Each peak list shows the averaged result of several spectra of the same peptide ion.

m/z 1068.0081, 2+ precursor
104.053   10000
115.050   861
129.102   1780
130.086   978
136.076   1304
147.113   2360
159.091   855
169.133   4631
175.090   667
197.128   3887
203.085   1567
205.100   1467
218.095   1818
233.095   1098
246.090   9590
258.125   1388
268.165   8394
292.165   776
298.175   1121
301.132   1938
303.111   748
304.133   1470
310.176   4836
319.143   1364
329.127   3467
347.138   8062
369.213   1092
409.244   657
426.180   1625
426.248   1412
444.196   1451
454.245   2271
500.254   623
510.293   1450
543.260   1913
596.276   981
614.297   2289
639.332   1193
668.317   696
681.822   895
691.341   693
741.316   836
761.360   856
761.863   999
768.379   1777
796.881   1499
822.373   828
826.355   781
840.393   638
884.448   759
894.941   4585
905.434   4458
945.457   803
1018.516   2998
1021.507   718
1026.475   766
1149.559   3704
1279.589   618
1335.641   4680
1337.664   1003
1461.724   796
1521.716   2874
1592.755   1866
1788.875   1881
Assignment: (+43.01)-AMTPVAWWMLHEETVYK (high, 99%)
Formula: C99H143N23O26S2
Theoretical neutral mass: 2134.0016 Da
Source protein: Acid stress chaperone HdeB (hdeB, P0AET2)
Location: 49-65
Taxon: Escherichia coli
Order not shown by the fragments: P4-V5
Fragment assignments:
104.053   10000 <imm. M>
115.050   861 <b1>
129.102   1780 <y1-H2O>
130.086   978 <y1-NH3>
136.076   1304 <imm. Y>
147.113   2360 <y1>
159.091   855 <imm. W>
169.133   4631 <internal PV-CO>
175.090   667 <unassigned>
197.128   3887 <internal PV>
203.085   1567 <unassigned>
205.100   1467 <internal MT-CO>
218.095   1818 <a2>
233.095   1098 <internal MT>
246.090   9590 <b2>
258.125   1388 <internal AW>
268.165   8394 <internal PVA>
292.165   776 <y2-H2O>
298.175   1121 <internal TPV>
301.132   1938 <unassigned>
303.111   748 <unassigned>
304.133   1470 <unassigned>
310.176   4836 <y2>
319.143   1364 <a3>
329.127   3467 <b3-H2O>
347.138   8062 <b3>
369.213   1092 <internal TPVA>
409.244   657 <y3>
426.180   1625 <b4-H2O>
426.248   1412 <unassigned>
444.196   1451 <internal AWW>
454.245   2271 <internal PVAW>
500.254   623 <unassigned>
510.293   1450 <y4>
543.260   1913 <b5>
596.276   981 <unassigned>
614.297   2289 <b6>
639.332   1193 <y5>
668.317   696 <y10²⁺>
681.822   895 <unassigned>
691.341   693 <unassigned>
741.316   836 <unassigned>
761.360   856 <y11²⁺>
761.863   999 <y11²⁺+i>
768.379   1777 <y6>
796.881   1499 <y12²⁺>
822.373   828 <unassigned>
826.355   781 <unassigned>
840.393   638 <unassigned>
884.448   759 <unassigned>
894.941   4585 <y14²⁺>
905.434   4458 <y7>
945.457   803 <y15²⁺>
1018.516   2998 <y8>
1021.507   718 <unassigned>
1026.475   766 <unassigned>
1149.559   3704 <y9>
1279.589   618 <unassigned>
1335.641   4680 <y10>
1337.664   1003 <unassigned>
1461.724   796 <unassigned>
1521.716   2874 <y11>
1592.755   1866 <y12>
1788.875   1881 <y14>

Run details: The sample is from Escherichia coli. Frag. method: HCD.